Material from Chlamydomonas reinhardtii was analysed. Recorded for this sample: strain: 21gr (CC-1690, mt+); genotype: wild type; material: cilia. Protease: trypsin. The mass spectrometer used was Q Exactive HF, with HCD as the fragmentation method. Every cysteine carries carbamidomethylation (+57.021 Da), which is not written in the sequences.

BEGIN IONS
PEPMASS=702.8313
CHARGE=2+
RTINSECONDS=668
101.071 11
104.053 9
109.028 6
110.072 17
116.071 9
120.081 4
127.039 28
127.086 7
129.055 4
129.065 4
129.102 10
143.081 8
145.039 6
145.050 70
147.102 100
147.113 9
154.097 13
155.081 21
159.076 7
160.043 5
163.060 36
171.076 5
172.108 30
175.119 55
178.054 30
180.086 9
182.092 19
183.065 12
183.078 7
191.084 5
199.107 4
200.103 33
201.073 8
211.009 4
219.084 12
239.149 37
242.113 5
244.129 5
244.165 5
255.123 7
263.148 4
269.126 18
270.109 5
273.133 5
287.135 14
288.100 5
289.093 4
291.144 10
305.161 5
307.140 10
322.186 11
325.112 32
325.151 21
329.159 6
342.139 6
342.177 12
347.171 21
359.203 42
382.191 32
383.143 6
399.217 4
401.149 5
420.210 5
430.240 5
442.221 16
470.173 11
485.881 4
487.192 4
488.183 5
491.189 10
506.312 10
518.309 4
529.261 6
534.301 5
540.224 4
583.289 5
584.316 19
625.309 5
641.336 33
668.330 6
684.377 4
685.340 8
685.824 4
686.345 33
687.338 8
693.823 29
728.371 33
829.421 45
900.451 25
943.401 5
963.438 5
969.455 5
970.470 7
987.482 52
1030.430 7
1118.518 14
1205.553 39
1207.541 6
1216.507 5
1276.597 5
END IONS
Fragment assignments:
- 101.07: a1
- 104.05: imm M
- 127.09: GP-28 internal
- 129.07: GA internal
- 155.08: GP internal
- 159.08: AS internal
- 172.11: a2
- 175.12: y1
- 182.09: b2-18
- 183.08: b2-17
- 200.10: b2
- 242.11: SGP internal
- 269.13: b3-18
- 270.11: b3-17
- 287.14: b3
- 342.18: y3-17
- 359.20: y3
- 401.15: b4-17
- 430.24: y4
- 442.22: y10-17^2
- 487.19: b5-18
- 488.18: b5-17
- 584.32: y6
- 641.34: y7
- 693.82: prec-18^2
- 728.37: y8
- 829.42: y9
- 900.45: y10
- 970.47: y11-17
- 987.48: y11
- 1118.52: y12
- 1205.55: y13
- 1276.60: y14
First choice: QASMSATSGPGAPSR, probability 99%
Mods: none
Molecular formula: C55H93N19O22S
Monoisotopic mass: 1403.6463 Da
Precursor error: +1.2 ppm
Matched intensity: 44%
Bond coverage: 12 of 14
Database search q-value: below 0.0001
Protein: Uncharacterized protein (CHLRE_16g682850v5, A0A2K3CUY1)
Species: Chlamydomonas reinhardtii
Neutral mass: 1403.648 Da
Order not fixed by the main ion series: P10-G11, P13-S14